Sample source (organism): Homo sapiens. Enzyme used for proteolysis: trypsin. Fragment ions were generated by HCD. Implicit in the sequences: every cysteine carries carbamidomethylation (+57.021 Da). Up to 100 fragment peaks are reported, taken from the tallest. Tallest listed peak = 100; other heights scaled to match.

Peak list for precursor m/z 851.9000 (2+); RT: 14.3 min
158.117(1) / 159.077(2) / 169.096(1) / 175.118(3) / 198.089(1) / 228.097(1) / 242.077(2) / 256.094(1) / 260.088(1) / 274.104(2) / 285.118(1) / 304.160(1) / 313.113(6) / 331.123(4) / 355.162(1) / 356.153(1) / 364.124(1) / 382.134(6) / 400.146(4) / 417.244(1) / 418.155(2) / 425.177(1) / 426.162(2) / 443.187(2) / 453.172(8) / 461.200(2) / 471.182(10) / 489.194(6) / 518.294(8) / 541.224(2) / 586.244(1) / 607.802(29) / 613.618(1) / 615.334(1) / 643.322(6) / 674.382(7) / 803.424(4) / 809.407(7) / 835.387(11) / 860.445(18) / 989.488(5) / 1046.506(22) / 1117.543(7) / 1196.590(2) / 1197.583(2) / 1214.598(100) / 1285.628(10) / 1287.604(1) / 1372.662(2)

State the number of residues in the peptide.
Residues: 18.

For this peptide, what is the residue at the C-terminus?
Arginine (R)

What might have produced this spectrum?
SADGSAPAGEGEGVTLQ(deam)R
Confidence: 99%

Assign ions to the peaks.
y12 at 1214.598; y12^2 at 607.802; y10 at 1046.506; y8 at 860.445; b6-H2O at 471.182; y13 at 1285.628; y4 at 518.294; y11 at 1117.543; y6 at 674.382; b4-H2O at 313.113; y13^2 at 643.322; b6 at 489.194; y9 at 989.488; b5-H2O at 400.146; b4 at 331.123; y7 at 803.424; y1 at 175.118; y14 at 1372.662; int(DGS-H2O) at 242.077; a6 at 461.200; b5 at 418.155; b2 at 159.077; y12-NH3 at 1197.583; int(PAGEGE) at 541.224; b3 at 274.104; y12-H2O at 1196.590; int(DGS) at 260.088; y3 at 417.244; int(PAGE) at 355.162; b3-H2O at 256.094; y2 at 304.160; int(AP) at 169.096; b7 at 586.244

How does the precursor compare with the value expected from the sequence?
Error in ppm: +2.9 (calculated m/z 851.8976).

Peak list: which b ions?
b2, b3, b4, b5, b6 and b7.

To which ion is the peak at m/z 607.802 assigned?
m/z 607.802 is labelled y12^2, which refers to the last 12 residues (PAGEGEGVTLQR), charge 2+.